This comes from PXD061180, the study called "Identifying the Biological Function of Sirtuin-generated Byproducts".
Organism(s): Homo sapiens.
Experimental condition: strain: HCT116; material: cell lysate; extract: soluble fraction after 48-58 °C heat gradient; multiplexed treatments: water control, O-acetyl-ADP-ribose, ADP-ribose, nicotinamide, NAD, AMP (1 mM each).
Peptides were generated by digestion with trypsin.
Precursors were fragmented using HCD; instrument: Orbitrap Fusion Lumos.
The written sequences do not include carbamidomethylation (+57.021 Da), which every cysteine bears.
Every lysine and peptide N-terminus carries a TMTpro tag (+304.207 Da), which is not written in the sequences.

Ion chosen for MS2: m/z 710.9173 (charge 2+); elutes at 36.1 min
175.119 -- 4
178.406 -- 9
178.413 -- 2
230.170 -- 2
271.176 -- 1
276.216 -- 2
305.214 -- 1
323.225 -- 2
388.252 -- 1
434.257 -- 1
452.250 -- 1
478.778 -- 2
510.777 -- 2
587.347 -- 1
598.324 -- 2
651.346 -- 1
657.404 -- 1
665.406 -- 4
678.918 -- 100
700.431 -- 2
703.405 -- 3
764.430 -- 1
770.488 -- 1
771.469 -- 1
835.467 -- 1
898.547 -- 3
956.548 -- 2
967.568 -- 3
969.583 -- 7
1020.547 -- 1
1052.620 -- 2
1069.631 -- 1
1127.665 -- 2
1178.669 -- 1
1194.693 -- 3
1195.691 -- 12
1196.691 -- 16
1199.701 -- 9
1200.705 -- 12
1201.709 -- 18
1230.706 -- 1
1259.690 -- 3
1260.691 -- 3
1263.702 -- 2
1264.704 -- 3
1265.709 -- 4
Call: M[Oxidation]AGAIAQGLIR, very likely, 90%
Theoretical neutral mass: 1419.8193 Da; Backbone bonds with an ion: 7 of 10; Protein match: Pyrroline-5-carboxylate reductase 3 (PYCR3, Q53H96); Protein positions: 19-29; Observed mass: 1419.820 Da; Order not fixed by the main ion series: G3-A4, Q7-G8
Fragment ions: y1 = 175.119, y2-NH3 = 271.176, whole tag = 305.214, b1 = 452.250, b4-CH4SO = 587.347, b4 = 651.346, y6 = 657.404, p-CH4SO++ = 678.918, b5-CH4SO = 700.431, b5 = 764.430, y7 = 770.488, b6-CH4SO = 771.469, b6 = 835.467, y9 = 898.547, b8-CH4SO = 956.548, y10 = 969.583, b8 = 1020.547, b9-CH4SO = 1069.631